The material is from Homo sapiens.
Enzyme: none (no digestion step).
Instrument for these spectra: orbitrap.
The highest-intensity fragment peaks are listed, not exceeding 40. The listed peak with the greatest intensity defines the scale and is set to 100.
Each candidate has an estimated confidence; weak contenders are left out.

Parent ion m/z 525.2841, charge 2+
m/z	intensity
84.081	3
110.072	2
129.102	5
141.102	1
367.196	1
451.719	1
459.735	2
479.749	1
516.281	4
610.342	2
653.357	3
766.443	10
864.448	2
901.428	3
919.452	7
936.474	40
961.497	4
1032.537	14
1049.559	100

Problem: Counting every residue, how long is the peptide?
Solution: It has 9 residues.

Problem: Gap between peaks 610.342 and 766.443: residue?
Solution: Difference 156.101, in line with arginine (R) (residue mass 156.101).

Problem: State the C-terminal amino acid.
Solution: Leucine or isoleucine, L/I.

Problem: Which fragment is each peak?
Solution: 110.072 (H immonium), 141.102 (a2), 367.196 (b6^2), 459.735 (b8^2), 516.281 (prec-18^2), 610.342 (y5), 766.443 (y6), 864.448 (y7-17), 901.428 (b8-17), 961.497 (y8-17), 1049.559 (prec)

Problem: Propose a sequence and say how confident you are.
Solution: APDRHRGQI
Conf.: near certain
Alternatives: none